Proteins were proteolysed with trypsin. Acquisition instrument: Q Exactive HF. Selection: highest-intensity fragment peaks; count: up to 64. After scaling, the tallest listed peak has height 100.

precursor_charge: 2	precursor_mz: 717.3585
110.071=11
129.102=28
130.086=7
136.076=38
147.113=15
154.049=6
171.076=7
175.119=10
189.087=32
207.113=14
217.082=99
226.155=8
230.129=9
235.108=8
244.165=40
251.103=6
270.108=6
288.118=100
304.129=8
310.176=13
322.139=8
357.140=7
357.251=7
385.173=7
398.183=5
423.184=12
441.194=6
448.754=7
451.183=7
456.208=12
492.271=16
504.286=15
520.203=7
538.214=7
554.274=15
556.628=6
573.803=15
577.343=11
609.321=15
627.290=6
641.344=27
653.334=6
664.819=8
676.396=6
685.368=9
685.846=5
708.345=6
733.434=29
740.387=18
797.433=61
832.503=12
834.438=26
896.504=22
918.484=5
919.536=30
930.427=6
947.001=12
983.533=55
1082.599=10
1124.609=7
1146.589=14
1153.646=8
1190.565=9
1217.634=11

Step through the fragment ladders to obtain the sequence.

Precursor: m/z 717.3585; charge: 2+; neutral mass: 1432.702 Da.

In the y series, reading runs from the C-terminus and begins at water plus a proton (19.018):
y1 147.113: +128.095 = K
y2 244.165: +97.052 = P
y3 357.251: +113.086 = L/I
y4 504.286: +147.035 = M(+15.99)
y5 641.344: +137.058 = H
y? 797.433: +156.089 = a gap consistent with R, or G + V
y? 896.504: +99.071 = V
y? 983.533: +87.029 = S
y? 1146.589: +163.056 = Y
y? 1217.634: +71.045 = A
Step from the final y ion to the whole peptide (MH+): 216.08 = a gap consistent with D + T, or E + S

b ladder, read from the N-terminal end, beginning with a proton (1.007):
b2 217.082: +216.075 = a gap consistent with D + T, or E + S
b3 288.118: +71.036 = A
b4 451.183: +163.065 = Y
b5 538.214: +87.031 = S
b? 930.427: +392.213 = a stretch that the mass alone does not identify

That gives [216.075 Da]AYSV[156.089 Da]HM(+15.99)LPK; these steps do not settle the rest. Leu and Ile weigh the same, so both are written L.

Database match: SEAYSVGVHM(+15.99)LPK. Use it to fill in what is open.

216.075 = SE (calculated 216.075)
156.089 = GV (calculated 156.090)
Calculated mass 1432.702 Da; observed 1432.702 Da.

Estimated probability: 99%
Annotation: 147.11 [y_1], 244.17 [y_2], 357.25 [y_3], 504.29 [y_4], 641.34 [y_5], 797.43 [y_7], 896.50 [y_8], 448.75 [y_8^2], 983.53 [y_9], 492.27 [y_9^2], 1146.59 [y_10], 573.80 [y_10^2], 1217.63 [y_11], 609.32 [y_11^2], 217.08 [b_2], 288.12 [b_3], 451.18 [b_4], 538.21 [b_5], 930.43 [b_9], 129.10 [y_1-H2O], 130.09 [y_1-NH3], 226.16 [y_2-H2O], 577.34 [y_5-CH4SO], 733.43 [y_7-CH4SO], 832.50 [y_8-CH4SO], 919.54 [y_9-CH4SO], 1082.60 [y_10-CH4SO], 270.11 [b_3-H2O], 520.20 [b_5-H2O], 189.09 [a_2], 423.18 [a_4], 207.11 [internal AY-CO], 235.11 [internal AY], 251.10 [internal YS], 304.13 [internal AYS-H2O], 322.14 [internal AYS], 398.18 [internal HM(+15.99)L], 441.19 [internal GVHM(+15.99)], 110.07 [imm. H], 136.08 [imm. Y]